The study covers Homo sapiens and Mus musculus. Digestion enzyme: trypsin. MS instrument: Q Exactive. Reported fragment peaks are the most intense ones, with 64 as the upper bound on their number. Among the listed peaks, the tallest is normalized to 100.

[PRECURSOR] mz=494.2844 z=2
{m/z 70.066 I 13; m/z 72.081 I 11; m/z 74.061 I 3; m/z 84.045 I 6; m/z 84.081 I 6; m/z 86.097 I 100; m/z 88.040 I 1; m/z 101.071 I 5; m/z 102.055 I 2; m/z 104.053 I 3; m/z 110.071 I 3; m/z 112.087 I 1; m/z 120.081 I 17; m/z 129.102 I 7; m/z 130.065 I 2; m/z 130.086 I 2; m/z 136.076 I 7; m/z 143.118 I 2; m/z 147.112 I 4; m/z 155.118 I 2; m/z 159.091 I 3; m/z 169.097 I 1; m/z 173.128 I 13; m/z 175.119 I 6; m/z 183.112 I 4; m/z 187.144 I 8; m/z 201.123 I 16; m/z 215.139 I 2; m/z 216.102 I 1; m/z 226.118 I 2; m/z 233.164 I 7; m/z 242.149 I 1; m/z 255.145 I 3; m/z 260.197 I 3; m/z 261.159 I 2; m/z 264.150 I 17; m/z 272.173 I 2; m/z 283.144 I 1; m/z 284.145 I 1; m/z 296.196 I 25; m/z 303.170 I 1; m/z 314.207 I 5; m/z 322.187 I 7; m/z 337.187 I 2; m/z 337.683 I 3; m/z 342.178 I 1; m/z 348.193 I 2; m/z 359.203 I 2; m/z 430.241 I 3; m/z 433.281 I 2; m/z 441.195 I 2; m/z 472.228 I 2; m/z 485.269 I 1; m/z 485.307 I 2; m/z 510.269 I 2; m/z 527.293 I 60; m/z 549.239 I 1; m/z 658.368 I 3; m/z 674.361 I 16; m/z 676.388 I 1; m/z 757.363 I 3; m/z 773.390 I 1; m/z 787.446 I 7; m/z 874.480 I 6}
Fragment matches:
175.119  y1
272.173  y2
359.203  y3
430.241  y4
527.293  y5
264.150  y5++
674.361  y6
337.683  y6++
787.446  y7
874.480  y8
201.123  b2
314.207  b3
255.145  y2-NH3
342.178  y3-NH3
510.269  y5-NH3
183.112  b2-H2O
296.196  b3-H2O
173.128  a2
169.097  int PA
233.164  int LF-CO
261.159  int LF
348.193  int SLF
70.066  P immonium
86.097  L/I immonium
112.087  R-NH3 immonium
120.081  F immonium
Likeliest peptide: LSLFPASPR (0.99)
Modifications: none
Chemical formula: C46H74N12O12
Explained intensity: 74%
Cleavages seen: 8 of 8
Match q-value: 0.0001
Protein match: Pleckstrin homology-like domain family A member 2 (PHLDA2, Q53GA4)